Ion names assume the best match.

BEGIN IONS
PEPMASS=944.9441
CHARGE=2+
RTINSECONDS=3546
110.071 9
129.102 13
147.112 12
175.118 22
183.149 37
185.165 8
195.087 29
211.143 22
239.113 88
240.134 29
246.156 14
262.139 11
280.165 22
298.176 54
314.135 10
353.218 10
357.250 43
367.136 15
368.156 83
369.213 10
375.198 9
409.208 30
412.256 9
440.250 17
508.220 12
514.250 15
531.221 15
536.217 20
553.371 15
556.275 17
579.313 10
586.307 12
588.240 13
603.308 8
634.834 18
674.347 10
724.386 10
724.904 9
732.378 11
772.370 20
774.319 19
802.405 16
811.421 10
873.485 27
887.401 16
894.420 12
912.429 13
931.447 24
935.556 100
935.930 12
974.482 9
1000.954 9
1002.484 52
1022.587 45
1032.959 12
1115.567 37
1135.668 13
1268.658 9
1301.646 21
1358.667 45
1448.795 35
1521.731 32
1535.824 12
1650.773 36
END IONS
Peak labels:
y1 +R	175.118
y2 +A	246.156
y3 +Q[Deamidated]	375.198
y5 +VE	603.308
y6 +A	674.347
y7 +Q	802.405
y8 +E	931.447
y9 +A	1002.484
y10 +L	1115.567
y11 +W	1301.646
y12 +G	1358.667
y13 +Y	1521.731
y14 +E	1650.773
y15++ +H	894.420
b2 +TH	239.113
b3 +E	368.156
b4 +Y	531.221
b5 +G	588.240
b6 +W	774.319
b7 +L	887.401
precursor-H2O++	935.930
EYGW internal	536.217
Imm-H	110.071
ID: THEYGWLAEQAVEQ[Deamidated]AR, confident, 99%
Precursor mass error: -0.8 ppm; Explained intensity: 43%; Backbone bonds with an ion: 14 of 15; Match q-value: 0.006

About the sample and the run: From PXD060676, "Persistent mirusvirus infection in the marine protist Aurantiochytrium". Experimental condition: organism: Aurantiochytrium limacinum; strain: ATCC MYA-1381. Enzyme: trypsin. Spectra were recorded on Orbitrap Fusion Lumos using HCD fragmentation.